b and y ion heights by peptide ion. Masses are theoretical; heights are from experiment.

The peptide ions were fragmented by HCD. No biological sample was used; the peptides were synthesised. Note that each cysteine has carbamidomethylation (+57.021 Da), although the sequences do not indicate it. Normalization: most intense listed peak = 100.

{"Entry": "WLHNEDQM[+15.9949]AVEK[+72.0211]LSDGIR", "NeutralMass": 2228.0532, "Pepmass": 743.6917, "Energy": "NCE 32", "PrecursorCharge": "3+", "mass_to_charge": [345.224, 460.251, 462.204, 535.722, 547.283, 551.273, 571.240, 580.320, 660.367, 680.315, 860.484, 923.401, 989.526, 1070.436, 1088.595, 1141.473, 1159.632, 1240.542, 1369.584], "h": [11, 2, 3, 9, 18, 100, 9, 1, 26, 1, 10, 6, 18, 4, 6, 3, 2, 1, 1], "ann": ["y3", "y4", "b7^2", "b8^2", "y5", "b4", "b9^2", "y10^2", "y6", "b5", "y7", "b7", "y8", "b8", "y9", "b9", "y10", "b10", "b11"]}

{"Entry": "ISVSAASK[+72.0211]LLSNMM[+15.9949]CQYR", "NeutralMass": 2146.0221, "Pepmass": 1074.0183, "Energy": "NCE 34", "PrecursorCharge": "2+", "mass_to_charge": [175.119, 201.123, 338.182, 466.241], "h": [100, 30, 26, 16], "ann": ["y1", "b2", "y2", "y3"]}

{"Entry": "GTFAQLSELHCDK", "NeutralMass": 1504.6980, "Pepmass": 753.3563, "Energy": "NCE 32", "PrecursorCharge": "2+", "mass_to_charge": [147.113, 159.076, 262.140, 306.145, 377.182, 401.182, 422.170, 444.698, 501.240, 505.241, 559.229, 618.325, 672.313, 680.304, 801.356, 834.399, 888.388, 947.483, 1001.472], "h": [25, 11, 13, 9, 6, 7, 43, 1, 9, 1, 64, 1, 40, 2, 15, 3, 100, 1, 48], "ann": ["y1", "b2", "y2", "b3", "b4", "y6^2", "y3", "y7^2", "y8^2", "b5", "y4", "b6", "y5", "b12^2", "y6", "b8", "y7", "b9", "y8"]}

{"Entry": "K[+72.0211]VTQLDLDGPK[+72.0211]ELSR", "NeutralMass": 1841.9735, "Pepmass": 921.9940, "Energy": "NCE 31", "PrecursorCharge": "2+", "mass_to_charge": [175.119, 262.151, 300.192, 375.235, 401.239, 504.278, 529.298, 601.307, 642.382, 670.359, 704.394, 757.409, 801.446, 858.468, 973.495, 1086.579, 1201.606, 1314.690, 1442.749, 1468.753, 1543.796], "h": [63, 27, 75, 14, 53, 15, 27, 5, 8, 2, 2, 10, 3, 100, 38, 33, 80, 47, 32, 2, 53], "ann": ["y1", "y2", "b2", "y3", "b3", "y4", "b4", "y10^2", "b5", "b11^2", "y5", "b6", "y6", "y7", "y8", "y9", "y10", "y11", "y12", "b12", "y13"]}

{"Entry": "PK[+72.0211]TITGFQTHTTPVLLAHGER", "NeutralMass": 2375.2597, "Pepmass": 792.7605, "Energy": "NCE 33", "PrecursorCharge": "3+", "mass_to_charge": [149.592, 175.119, 181.095, 298.176, 361.183, 399.224, 496.288, 498.242, 512.308, 569.279, 592.309, 613.356, 642.833, 665.865, 670.377, 682.363, 716.389, 795.447, 817.445, 853.952, 882.463, 894.516, 932.987, 945.504, 989.529, 991.568, 1040.053, 1046.552, 1092.616, 1140.111, 1183.611, 1193.664, 1330.723, 1431.770], "h": [3, 16, 2, 58, 11, 33, 4, 13, 10, 12, 9, 6, 9, 5, 7, 16, 5, 12, 7, 4, 10, 5, 22, 4, 11, 100, 36, 7, 37, 8, 4, 50, 17, 10], "ann": ["b2^2", "y1", "y3^2", "b2", "y3", "b3", "y9^2", "y4", "b4", "y5", "b10^2", "b5", "b11^2", "y12^2", "b6", "y6", "y13^2", "y7", "b7", "y15^2", "y16^2", "y8", "y17^2", "b8", "y18^2", "y9", "y19^2", "b9", "y10", "y20^2", "b10", "y11", "y12", "y13"]}

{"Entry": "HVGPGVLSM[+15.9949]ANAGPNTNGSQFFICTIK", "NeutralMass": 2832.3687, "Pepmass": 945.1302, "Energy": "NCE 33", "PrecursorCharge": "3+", "mass_to_charge": [147.113, 237.135, 260.197, 294.156, 330.695, 361.245, 374.211, 391.209, 448.230, 483.247, 540.269, 547.299, 572.297, 575.787, 600.808, 652.824, 660.383, 747.415, 760.370, 842.412, 894.450, 965.487, 1056.555, 1079.530, 1143.587, 1150.567, 1200.608, 1207.589, 1344.139, 1418.685, 1519.732, 1683.816], "h": [46, 91, 29, 9, 8, 39, 8, 3, 15, 6, 9, 94, 8, 25, 4, 7, 100, 29, 6, 18, 32, 35, 49, 45, 41, 60, 93, 83, 43, 14, 5, 19], "ann": ["y1", "b2", "y2", "b3", "b7^2", "y3", "b8^2", "b4", "b5", "b10^2", "b11^2", "b6", "y9^2", "b12^2", "y10^2", "b14^2", "b7", "b8", "b16^2", "y15^2", "b9", "b10", "y8", "b11", "y9", "b12", "y10", "b13", "b26^2", "b15", "b16", "y15"]}

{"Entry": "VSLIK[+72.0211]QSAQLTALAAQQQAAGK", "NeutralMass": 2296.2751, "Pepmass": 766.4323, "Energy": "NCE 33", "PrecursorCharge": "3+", "mass_to_charge": [147.113, 187.108, 204.134, 275.171, 300.192, 346.208, 413.276, 450.263, 474.267, 570.835, 602.326, 613.392, 621.359, 730.384, 741.451, 801.421, 828.483, 872.458, 899.520, 985.543, 1027.578, 1056.580, 1140.662, 1157.627, 1270.711], "h": [31, 13, 46, 31, 27, 27, 25, 5, 25, 14, 33, 24, 11, 31, 20, 99, 11, 100, 20, 50, 51, 36, 10, 31, 9], "ann": ["y1", "b2", "y2", "y3", "b3", "y4", "b4", "b8^2", "y5", "b10^2", "y6", "b5", "b11^2", "y7", "b6", "y8", "b7", "y9", "b8", "y10", "b9", "y11", "b10", "y12", "y13"]}

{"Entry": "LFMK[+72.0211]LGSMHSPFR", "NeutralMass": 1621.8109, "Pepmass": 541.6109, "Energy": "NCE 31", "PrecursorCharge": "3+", "mass_to_charge": [175.119, 261.160, 322.169, 392.200, 419.240, 431.205, 459.716, 506.272, 516.258, 559.280, 616.316, 643.331, 681.836, 755.371, 774.372, 861.404, 918.425, 1031.509, 1231.625], "h": [100, 93, 13, 1, 36, 6, 35, 45, 31, 3, 12, 23, 36, 17, 10, 8, 57, 48, 4], "ann": ["y1", "b2", "y5^2", "b3", "y3", "y7^2", "y8^2", "y4", "y9^2", "b9^2", "y10^2", "y5", "y11^2", "y12^2", "y6", "y7", "y8", "y9", "y10"]}

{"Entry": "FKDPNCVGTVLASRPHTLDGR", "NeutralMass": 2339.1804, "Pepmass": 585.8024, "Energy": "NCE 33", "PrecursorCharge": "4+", "mass_to_charge": [175.119, 232.140, 276.171, 301.650, 347.167, 381.666, 391.198, 398.209, 408.227, 431.200, 441.249, 459.711, 460.251, 476.260, 510.234, 519.776, 555.294, 561.299, 602.293, 611.836, 651.829, 661.370, 711.894, 740.405, 762.324, 773.396, 789.939, 795.411, 861.392, 869.954, 926.976, 1019.461, 1118.530], "h": [17, 59, 12, 3, 2, 7, 11, 2, 4, 3, 2, 2, 4, 2, 2, 15, 60, 3, 8, 91, 3, 37, 19, 100, 13, 2, 14, 13, 3, 5, 7, 6, 3], "ann": ["y1", "y2", "b2", "b5^2", "y3", "b6^2", "b3", "y7^2", "y11^3", "b7^2", "y12^3", "b8^2", "y4", "y8^2", "b9^2", "y9^2", "y10^2", "y5", "b5", "y11^2", "b12^2", "y12^2", "y13^2", "y14^2", "b6", "b14^2", "y15^2", "y7", "b7", "y16^2", "y17^2", "b9", "b10"]}

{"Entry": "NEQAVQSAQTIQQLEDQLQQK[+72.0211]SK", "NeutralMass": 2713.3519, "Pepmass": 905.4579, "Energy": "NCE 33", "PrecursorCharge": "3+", "mass_to_charge": [147.113, 234.145, 244.093, 372.151, 434.261, 443.188, 542.257, 562.320, 670.315, 690.378, 803.462, 931.521, 1046.548, 1175.590, 1288.674], "h": [82, 53, 43, 62, 66, 70, 67, 69, 31, 24, 35, 61, 54, 100, 70], "ann": ["y1", "y2", "b2", "b3", "y3", "b4", "b5", "y4", "b6", "y5", "y6", "y7", "y8", "y9", "y10"]}

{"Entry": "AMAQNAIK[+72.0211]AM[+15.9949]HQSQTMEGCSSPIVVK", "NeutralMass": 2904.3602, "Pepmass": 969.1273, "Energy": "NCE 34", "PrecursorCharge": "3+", "mass_to_charge": [147.113, 173.128, 203.085, 246.181, 274.122, 345.250, 402.181, 458.334, 516.224, 555.386, 587.261, 642.419, 729.451, 946.503, 1307.633, 1383.651, 1470.683, 1522.724], "h": [47, 16, 74, 52, 27, 56, 6, 6, 15, 100, 10, 24, 33, 18, 8, 73, 8, 7], "ann": ["y1", "y3^2", "b2", "y2", "b3", "y3", "b4", "y4", "b5", "y5", "b6", "y6", "y7", "y9", "y12", "b12", "b13", "y14"]}

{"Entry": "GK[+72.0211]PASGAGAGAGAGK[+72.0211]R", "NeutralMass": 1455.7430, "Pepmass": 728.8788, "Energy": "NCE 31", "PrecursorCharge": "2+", "mass_to_charge": [175.119, 258.145, 355.198, 426.235, 432.257, 503.294, 513.267, 516.265, 560.315, 600.310, 631.352, 641.325, 688.374, 759.411, 816.432, 826.405, 887.469, 944.491, 1031.523, 1102.560, 1199.613], "h": [65, 61, 19, 6, 5, 1, 1, 2, 28, 89, 13, 6, 21, 3, 32, 5, 12, 27, 48, 8, 100], "ann": ["y1", "b2", "b3", "b4", "y3", "y4", "b5", "y12^2", "y5", "y14^2", "y6", "b7", "y7", "y8", "y9", "b10", "y10", "y11", "y12", "y13", "y14"]}